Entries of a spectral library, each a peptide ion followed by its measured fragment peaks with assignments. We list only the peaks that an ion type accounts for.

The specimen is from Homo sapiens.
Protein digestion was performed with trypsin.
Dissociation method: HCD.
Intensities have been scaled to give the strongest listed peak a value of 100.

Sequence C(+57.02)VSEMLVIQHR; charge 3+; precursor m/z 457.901
101.072 6 Imm-Q
102.055 2 Imm-E
104.053 12 Imm-M
110.072 10 Imm-H
133.043 20 a1
158.092 3 y1-NH3
175.119 30 y1
185.165 7 LV-CO internal
189.087 10 SE-CO internal
199.072 2 SE-H2O internal
213.160 3 LV internal
217.082 30 SE internal
217.137 6 ML-CO internal
232.112 85 a2
233.095 2 EM-CO internal
242.150 2 IQ internal
245.132 4 ML internal
260.107 15 b2
261.090 2 EM internal
277.164 5 y4++
295.151 6 y2-NH3
312.178 18 y2
326.699 1 y5++
329.128 2 b3-H2O
330.112 4 SEM-H2O internal
347.138 3 b3
348.122 24 SEM internal
374.174 2 EML internal
422.226 4 y3-H2O
423.209 5 y3-NH3
440.237 54 y3
447.191 3 VSEM internal
448.760 2 y7++
461.207 10 SEML internal
476.181 14 b4
504.277 2 y8-H2O++
536.294 5 y4-NH3
553.322 100 y4
556.799 9 y9++
579.228 2 a5
589.212 7 b5-H2O
607.223 13 b5
635.361 5 y5-NH3
652.390 71 y5
692.310 2 a6
702.294 6 b6-H2O
720.308 6 b6
765.474 25 y6
801.360 2 b7-H2O
896.515 16 y7
Assignment confidence: near certain

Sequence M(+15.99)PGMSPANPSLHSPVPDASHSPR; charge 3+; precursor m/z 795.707
110.072 39 Imm-H
175.120 4 y1
181.097 29 b2-CH4SO
217.101 5 a2
225.098 9 HS internal
238.120 7 b3-CH4SO
245.095 46 b2
283.142 9 y5-H2O++
302.117 27 b3
359.205 6 y3
433.162 7 b4
433.712 23 y8++
502.174 7 b5-H2O
520.189 18 b5
610.268 8 b12-NH3++
634.806 9 y12-H2O++
643.814 20 y12++
653.287 8 b13-H2O++
654.332 32 y6
662.292 27 b13++
701.802 6 b14-H2O++
783.891 8 y15-NH3++
789.703 34 precursor-H2O+++
792.401 27 y15++
802.338 9 b8
866.411 54 y8
884.947 7 y17++
924.443 8 y18-H2O++
924.965 11 y18-NH3++
933.469 62 y18++
968.488 8 y19-NH3++
976.989 41 y19++
1062.529 100 y10
1071.002 10 y21++
1149.581 35 y11
1286.629 11 y12
Assignment confidence: near certain

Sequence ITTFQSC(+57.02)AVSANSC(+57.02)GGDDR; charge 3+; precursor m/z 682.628
101.072 16 Imm-Q
120.081 14 Imm-F
131.082 17 SA-CO internal
133.043 16 Imm-C(cam)
141.066 8 SA-H2O internal
159.077 21 SA internal
175.119 50 y1
186.088 7 AN internal
187.144 30 a2
197.129 12 b2-H2O
202.083 8 NS internal
215.139 25 b2
221.129 16 TF-CO internal
248.071 12 SC(+57.02) internal
249.124 7 TF internal
273.119 17 y2-NH3
276.135 9 FQ internal
290.146 75 y2
298.176 31 b3-H2O
319.107 15 SC(+57.02)A internal
331.144 7 C(+57.02)AV internal
340.127 7 y6++
360.152 8 SANS internal
377.182 7 TFQ internal
383.643 6 y7++
418.176 10 SC(+57.02)AV internal
431.659 8 y8-H2O++
445.246 7 b4-H2O
462.195 17 y4
478.230 12 TTFQ internal
519.217 100 y5
591.315 19 b5
679.248 79 y6
766.280 88 y7
820.368 9 b7-H2O
838.382 9 b7
862.314 10 y8-H2O
863.296 22 y8-NH3
880.323 97 y8
891.406 14 b8-H2O
909.415 25 b8
934.333 20 y9-NH3
951.361 40 y9
1020.381 16 y10-H2O
1021.367 46 y10-NH3
1038.393 98 y10
1077.505 8 b10-H2O
1120.434 7 y11-NH3
1137.459 14 y11
1208.498 6 y12
Assignment confidence: near certain

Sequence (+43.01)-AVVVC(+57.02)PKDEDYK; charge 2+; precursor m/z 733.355
115.050 10 b1
129.102 24 y1-H2O
130.087 12 y1-NH3
133.043 4 Imm-C(cam)
136.076 11 Imm-Y
147.113 26 y1
171.149 7 VV-CO internal
186.124 14 a2
199.144 7 VV internal
214.119 100 b2
226.155 8 PK internal
244.128 2 KD internal
245.076 2 DE internal
260.104 4 VC(+57.02) internal
285.192 10 a3
292.165 4 y2-H2O
310.176 56 y2
313.187 79 b3
341.180 3 PKD internal
359.173 3 VVC(+57.02) internal
412.255 19 b4
425.203 4 y3
501.209 3 C(+57.02)PKD internal
527.728 10 y8++
554.246 9 y4
577.266 9 y9++
585.250 18 PKDED internal
626.797 13 y10++
669.267 8 y5
676.329 7 y11++
724.841 4 precursor-NH3++
748.312 12 PKDEDY internal
797.366 5 y6
876.406 5 y7-H2O
877.394 2 y7-NH3
894.420 54 y7
1037.414 9 y8-NH3
1054.450 41 y8
1153.519 35 y9
1156.528 19 b10
1252.590 17 y10
Assignment confidence: near certain